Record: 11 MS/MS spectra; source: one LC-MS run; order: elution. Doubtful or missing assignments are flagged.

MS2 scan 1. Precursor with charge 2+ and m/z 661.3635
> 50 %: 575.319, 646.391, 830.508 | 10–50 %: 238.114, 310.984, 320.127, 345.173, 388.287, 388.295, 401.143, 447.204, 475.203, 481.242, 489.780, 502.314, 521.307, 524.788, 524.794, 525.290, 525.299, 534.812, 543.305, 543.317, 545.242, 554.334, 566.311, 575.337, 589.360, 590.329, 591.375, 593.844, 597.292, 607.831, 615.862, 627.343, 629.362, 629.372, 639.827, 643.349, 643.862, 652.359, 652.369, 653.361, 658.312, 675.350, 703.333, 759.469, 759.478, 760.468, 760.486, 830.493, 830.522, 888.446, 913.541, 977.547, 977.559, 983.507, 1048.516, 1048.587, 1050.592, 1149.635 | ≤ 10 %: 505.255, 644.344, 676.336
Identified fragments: y(3) 388.295; y(5) 589.360; y(6) 646.391; y(7) 759.469; y(8) 830.508; y(9) 977.547; y(10) 1048.587; y(10)++ 524.794; y(11) 1149.635; y(11)++ 575.319; b(4) 345.173; b(7) 676.336; y(6)-NH3 629.362; y(11)-CH4SO++ 543.317; y(11)-H2O++ 566.311; b(6)-H2O 545.242; b(7)-H2O 658.312; precursor-H2O++ 652.359; int TAM(+15.99) 320.127
Proposed sequence: ATTAM(+15.99)AIGSNIKK - 0.99
Share of listed intensity explained: 43%; Cleavages seen: 8 of 12; Order not shown by the fragments: A1-T2, S9-N10, I11-K13

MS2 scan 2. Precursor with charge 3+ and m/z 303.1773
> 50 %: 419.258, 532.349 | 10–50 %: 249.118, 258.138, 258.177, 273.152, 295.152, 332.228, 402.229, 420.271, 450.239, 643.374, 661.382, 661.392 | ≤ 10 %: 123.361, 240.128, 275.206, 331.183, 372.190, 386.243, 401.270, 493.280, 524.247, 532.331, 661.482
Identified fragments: y(2) 275.206; y(3) 332.228; y(4) 419.258; y(5) 532.349; y(6) 661.392; y(2)-NH3 258.177; y(4)-NH3 402.229; y(6)-H2O 643.374
Proposed sequence: VFEISGKK - 0.99
Share of listed intensity explained: 56%; Cleavages seen: 5 of 7; Order not shown by the fragments: V1-F2

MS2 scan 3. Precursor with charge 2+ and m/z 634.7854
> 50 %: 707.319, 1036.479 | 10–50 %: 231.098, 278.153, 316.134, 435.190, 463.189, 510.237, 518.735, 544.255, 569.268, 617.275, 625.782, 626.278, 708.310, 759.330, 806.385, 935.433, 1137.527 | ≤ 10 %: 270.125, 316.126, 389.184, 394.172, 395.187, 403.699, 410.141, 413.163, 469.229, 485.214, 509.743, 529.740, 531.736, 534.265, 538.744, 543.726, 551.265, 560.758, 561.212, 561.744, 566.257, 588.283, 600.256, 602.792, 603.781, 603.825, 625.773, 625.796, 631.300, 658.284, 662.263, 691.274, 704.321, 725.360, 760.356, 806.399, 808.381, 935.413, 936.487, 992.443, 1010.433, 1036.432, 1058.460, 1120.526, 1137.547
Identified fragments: y(2) 278.153; y(4) 544.255; y(5) 707.319; y(6) 806.385; y(6)++ 403.699; y(7) 935.433; y(8) 1036.479; y(9) 1137.527; y(9)++ 569.268; b(4) 463.189; y(3)-H2O 389.184; y(6)-NH3++ 395.187; y(8)-H2O++ 509.743; y(8)-NH3++ 510.237; y(9)-NH3++ 560.758; b(3)-H2O 316.134; a(4) 435.190; precursor-H2O++ 625.782; precursor-NH3++ 626.278; int TE 231.098; int YHEM 561.212
Proposed sequence: MTTEVYHEMK - 0.99
Share of listed intensity explained: 57%; Cleavages seen: 7 of 9; Order not shown by the fragments: H7-E8, M9-K10

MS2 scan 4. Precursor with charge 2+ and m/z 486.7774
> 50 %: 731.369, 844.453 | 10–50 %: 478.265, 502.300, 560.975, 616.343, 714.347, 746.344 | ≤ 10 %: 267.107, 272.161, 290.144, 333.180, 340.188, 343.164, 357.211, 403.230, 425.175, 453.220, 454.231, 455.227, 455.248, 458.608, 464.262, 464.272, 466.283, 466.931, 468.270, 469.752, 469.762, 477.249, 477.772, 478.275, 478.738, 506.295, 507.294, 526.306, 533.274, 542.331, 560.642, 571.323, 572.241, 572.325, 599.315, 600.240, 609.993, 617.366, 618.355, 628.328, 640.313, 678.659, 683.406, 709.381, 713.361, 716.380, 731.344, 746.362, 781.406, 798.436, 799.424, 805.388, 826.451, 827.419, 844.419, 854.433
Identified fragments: y(2) 290.144; y(3) 403.230; y(4) 502.300; y(5) 616.343; y(6) 731.369; y(7) 844.453; b(3) 357.211; b(6) 683.406; b(7) 798.436; y(5)-NH3 599.315; y(6)-H2O 713.361; y(6)-NH3 714.347; y(7)-H2O 826.451; y(7)-NH3 827.419; b(3)-NH3 340.188; b(4)-NH3 454.231; b(7)-NH3 781.406; precursor-H2O++ 477.772; precursor-NH3++ 478.265; int LDN 343.164
Proposed sequence: KLDNVLDR - 0.99
Share of listed intensity explained: 65%; Cleavages seen: 7 of 7; Order not shown by the fragments: none

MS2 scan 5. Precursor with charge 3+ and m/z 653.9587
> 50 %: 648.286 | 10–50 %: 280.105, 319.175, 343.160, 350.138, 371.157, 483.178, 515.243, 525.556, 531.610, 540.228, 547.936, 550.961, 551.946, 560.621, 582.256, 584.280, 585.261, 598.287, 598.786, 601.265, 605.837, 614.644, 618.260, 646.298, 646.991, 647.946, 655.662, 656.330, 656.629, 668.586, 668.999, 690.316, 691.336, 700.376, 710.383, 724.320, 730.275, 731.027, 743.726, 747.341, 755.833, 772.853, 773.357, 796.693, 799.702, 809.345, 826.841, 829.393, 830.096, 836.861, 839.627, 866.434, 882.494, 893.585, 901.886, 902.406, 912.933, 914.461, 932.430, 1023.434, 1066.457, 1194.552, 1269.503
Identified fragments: y(3) 319.175; y(6) 691.336; y(10) 1194.552; y(14)++ 836.861; y(15)+++ 601.265; b(11) 1269.503; y(11)-H2O++ 646.298; b(12)-H2O++ 690.316; precursor-H2O+++ 647.946; precursor-NH3+++ 648.286
Proposed sequence: GTEEPHDPVC(+57.02)FKEDGSR - 0.90
Share of listed intensity explained: 22%; Cleavages seen: 5 of 16; Order not shown by the fragments: G1-T2, E4-D7, P8-F11, K12-D14, G15-R17

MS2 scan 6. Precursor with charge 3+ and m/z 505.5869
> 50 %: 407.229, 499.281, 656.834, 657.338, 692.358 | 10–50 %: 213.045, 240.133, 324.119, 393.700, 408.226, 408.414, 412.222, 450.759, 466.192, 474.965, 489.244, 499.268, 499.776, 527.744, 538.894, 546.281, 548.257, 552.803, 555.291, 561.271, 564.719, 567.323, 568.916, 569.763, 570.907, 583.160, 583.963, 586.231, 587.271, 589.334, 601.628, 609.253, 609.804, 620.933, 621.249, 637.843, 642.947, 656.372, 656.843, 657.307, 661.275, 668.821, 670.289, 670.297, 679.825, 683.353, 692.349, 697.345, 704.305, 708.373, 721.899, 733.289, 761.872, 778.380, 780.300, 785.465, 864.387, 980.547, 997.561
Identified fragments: y(3) 407.229; y(6) 785.465; y(7)++ 450.759; y(8) 997.561; y(8)++ 499.281; y(10)++ 656.834; y(11)++ 692.358; y(9)-NH3++ 555.291; y(11)-H2O++ 683.353; y(10)++ M+1 657.338
Proposed sequence: MAWEPDHKLPYK - 0.99
Share of listed intensity explained: 27%; Cleavages seen: 6 of 11; Order not shown by the fragments: W3-E4, H7-L9, P10-K12

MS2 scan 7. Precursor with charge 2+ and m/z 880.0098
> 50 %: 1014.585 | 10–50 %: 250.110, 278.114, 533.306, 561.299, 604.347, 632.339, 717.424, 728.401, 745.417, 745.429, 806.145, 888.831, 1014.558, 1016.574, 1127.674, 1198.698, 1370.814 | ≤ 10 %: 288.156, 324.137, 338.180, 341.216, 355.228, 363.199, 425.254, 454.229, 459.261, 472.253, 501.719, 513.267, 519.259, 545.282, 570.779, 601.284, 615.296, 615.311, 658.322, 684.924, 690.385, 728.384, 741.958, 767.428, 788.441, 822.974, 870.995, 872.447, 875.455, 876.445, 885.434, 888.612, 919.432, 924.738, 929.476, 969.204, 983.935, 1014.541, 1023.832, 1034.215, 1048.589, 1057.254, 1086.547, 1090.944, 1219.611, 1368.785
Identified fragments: y(8)++ 459.261; y(9) 1014.585; y(10) 1127.674; y(11) 1198.698; y(13) 1368.785; y(15)++ 822.974; b(2) 278.114; b(5) 561.299; b(6) 632.339; b(7) 745.429; b(6)-NH3 615.311; b(7)-NH3 728.401; a(3) 363.199; a(5) 533.306; a(6) 604.347; a(7) 717.424; precursor-H2O++ 870.995; int PQVE 454.229
Proposed sequence: NYIGLAIPQVETVITK - 0.90
Share of listed intensity explained: 47%; Cleavages seen: 7 of 15; Order not shown by the fragments: G4-L5, Q9-K16

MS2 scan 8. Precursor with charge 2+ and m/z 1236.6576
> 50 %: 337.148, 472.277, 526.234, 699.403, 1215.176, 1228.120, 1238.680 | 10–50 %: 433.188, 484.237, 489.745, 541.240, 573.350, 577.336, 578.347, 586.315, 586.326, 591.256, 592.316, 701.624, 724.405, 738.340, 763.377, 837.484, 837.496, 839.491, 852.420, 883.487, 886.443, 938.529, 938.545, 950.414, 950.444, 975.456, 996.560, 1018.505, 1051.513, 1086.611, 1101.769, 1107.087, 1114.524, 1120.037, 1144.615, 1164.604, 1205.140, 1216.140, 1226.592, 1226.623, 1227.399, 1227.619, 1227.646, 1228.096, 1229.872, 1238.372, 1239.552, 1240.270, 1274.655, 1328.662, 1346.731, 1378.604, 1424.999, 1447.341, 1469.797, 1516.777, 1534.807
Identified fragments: y(4) 472.277; y(5) 586.315; y(6) 699.403; y(11) 1144.615; b(5) 577.336; b(6) 724.405; b(7) 837.484; b(8) 938.529; b(11) 1328.662; b(13) 1516.777; precursor-H2O++ 1227.646; precursor-NH3++ 1228.120
Proposed sequence: KYSVVFITFNETSTGVLNPLDK - 0.90
Share of listed intensity explained: 24%; Cleavages seen: 9 of 21; Order not shown by the fragments: K1-V5, F9-E11, T12-S13, T14-V16, P19-K22

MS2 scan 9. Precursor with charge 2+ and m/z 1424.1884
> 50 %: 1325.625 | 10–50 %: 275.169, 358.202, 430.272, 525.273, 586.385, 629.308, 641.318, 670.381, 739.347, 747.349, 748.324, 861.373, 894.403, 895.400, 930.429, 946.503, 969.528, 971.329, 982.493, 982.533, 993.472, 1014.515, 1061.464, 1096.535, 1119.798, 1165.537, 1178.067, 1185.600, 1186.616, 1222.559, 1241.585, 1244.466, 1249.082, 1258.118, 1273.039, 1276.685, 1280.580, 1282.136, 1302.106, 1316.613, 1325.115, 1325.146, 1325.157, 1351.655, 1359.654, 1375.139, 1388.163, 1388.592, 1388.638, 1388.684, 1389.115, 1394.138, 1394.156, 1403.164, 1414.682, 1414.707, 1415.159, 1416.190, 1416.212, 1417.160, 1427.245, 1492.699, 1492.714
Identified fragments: y(7) 747.349; y(8) 894.403; y(9) 993.472; y(23)++ 1325.115; b(6) 670.381; b(10) 1185.600; b(12) 1414.682; y(23)-NH3++ 1316.613; precursor-H2O++ 1415.159; y(8) M+1 895.400; y(23)++ M+1 1325.625
Proposed sequence: VVPNFINQC(+57.02)LNDEPITVFGDGNQTR - 0.90
Share of listed intensity explained: 25%; Cleavages seen: 7 of 24; Order not shown by the fragments: P3-I6, N7-L10, N11-D12, E13-T16, G19-R25

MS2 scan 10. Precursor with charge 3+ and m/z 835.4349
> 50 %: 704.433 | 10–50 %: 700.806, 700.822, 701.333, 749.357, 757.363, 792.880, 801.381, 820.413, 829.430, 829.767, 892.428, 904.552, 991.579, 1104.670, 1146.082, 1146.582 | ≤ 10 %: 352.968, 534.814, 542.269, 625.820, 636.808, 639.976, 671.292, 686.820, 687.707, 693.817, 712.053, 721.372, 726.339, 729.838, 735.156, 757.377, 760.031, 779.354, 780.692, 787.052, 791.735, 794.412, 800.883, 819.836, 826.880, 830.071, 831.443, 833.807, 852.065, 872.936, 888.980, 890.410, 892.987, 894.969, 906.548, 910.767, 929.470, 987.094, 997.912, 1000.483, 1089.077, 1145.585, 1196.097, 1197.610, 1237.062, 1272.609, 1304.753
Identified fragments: y(6) 704.433; y(8) 904.552; y(9) 991.579; y(10) 1104.670; y(12) 1304.753; y(20)++ 1145.585; y(21)++ 1196.097; b(7) 820.413; b(12)++ 700.822; b(13)++ 757.363; b(14)++ 800.883; b(16)-NH3++ 892.428; precursor-H2O+++ 829.430; precursor-NH3+++ 829.767; y(20)++ M+1 1146.082; y(20)++ M+2 1146.582
Proposed sequence: LTDDYLVHENAELSSLPLIFSK - 0.90
Share of listed intensity explained: 52%; Cleavages seen: 8 of 21; Order not shown by the fragments: D3-V7, H8-N10, A11-E12, S15-L16, P17-K22

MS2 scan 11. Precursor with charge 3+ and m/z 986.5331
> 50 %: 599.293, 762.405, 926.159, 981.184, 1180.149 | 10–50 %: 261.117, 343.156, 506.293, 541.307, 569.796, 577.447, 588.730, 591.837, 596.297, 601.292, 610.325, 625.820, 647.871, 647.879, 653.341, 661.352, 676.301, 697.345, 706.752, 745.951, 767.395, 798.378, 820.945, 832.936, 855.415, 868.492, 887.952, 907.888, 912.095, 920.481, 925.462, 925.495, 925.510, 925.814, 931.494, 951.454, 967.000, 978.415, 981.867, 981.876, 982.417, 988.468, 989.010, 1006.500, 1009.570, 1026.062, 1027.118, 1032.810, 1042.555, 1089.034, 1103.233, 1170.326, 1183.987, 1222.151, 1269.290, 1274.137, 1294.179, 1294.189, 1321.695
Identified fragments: y(9) 1009.570; y(12)++ 647.871; y(14)++ 762.405; y(22)++ 1180.149; y(24)++ 1294.189; b(5) 599.293; b(12) 1321.695
Proposed sequence: LAWNNPNVEIVAINDLTAPETTAHLLK - 0.60

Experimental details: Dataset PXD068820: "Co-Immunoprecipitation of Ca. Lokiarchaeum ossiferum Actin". The sample under study is from Candidatus Lokiarchaeum ossiferum. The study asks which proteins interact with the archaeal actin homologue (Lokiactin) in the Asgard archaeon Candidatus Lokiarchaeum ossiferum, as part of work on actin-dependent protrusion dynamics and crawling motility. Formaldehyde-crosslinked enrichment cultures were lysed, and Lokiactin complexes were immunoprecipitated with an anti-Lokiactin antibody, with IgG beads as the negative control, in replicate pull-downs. Conditions of this sample: material: formaldehyde-crosslinked cell lysate; treatment: IgG beads (control); extract: immunoprecipitation, on-bead digest. Cleaved with trypsin. For these measurements the instrument was timsTOF HT.